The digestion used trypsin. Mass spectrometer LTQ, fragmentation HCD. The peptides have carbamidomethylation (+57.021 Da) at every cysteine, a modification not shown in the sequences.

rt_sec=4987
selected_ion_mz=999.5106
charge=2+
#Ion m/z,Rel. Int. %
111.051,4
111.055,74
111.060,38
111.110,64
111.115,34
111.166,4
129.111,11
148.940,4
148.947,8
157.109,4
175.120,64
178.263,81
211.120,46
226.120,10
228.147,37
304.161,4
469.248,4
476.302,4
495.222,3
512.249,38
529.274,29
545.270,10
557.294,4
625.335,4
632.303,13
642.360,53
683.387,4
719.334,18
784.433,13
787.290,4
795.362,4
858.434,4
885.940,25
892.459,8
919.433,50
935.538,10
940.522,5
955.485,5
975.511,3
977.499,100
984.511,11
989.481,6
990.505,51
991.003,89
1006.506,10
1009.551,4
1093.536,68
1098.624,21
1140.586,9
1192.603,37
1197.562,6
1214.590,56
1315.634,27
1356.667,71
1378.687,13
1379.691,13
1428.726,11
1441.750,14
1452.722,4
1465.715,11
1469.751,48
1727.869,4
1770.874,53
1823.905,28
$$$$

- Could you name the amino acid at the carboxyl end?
  Arginine (R).

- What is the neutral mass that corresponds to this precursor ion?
  By the relation M = (m/z − 1.00728) × 2, M is 1997.007 Da.

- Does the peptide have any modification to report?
  No modifications to list.

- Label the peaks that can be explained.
  157.109 y1-18; 175.120 y1; 211.120 b2-17; 226.120 internal PQ; 228.147 b2; 304.161 y2; 469.248 b5; 512.249 y4-17; 529.274 y4; 557.294 internal PGSTIT; 625.335 y5-17; 642.360 y5; 683.387 b7; 784.433 b8; 858.434 y7; 885.940 y16^2+; 955.485 y17-17^2+; 989.481 y8; 990.505 parent-18^2+; 991.003 parent-17^2+; 1009.551 b10; 1140.586 b11; 1197.562 y10-17; 1214.590 y10; 1315.634 y11; 1356.667 b13; 1428.726 y12; 1441.750 a14; 1452.722 b14-17; 1469.751 b14; 1770.874 y16; 1823.905 b17

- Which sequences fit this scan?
  * ARPGSTITPQMSELPQER (confidence 99%)

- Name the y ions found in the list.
  y1, y2, y4, y5, y7, y8, y10, y11, y12 and y16.

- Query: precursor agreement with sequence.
  Expected m/z 999.5073; deviation +3.3 ppm.

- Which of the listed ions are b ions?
  b2, b5, b7, b8, b10, b11, b13, b14 and b17.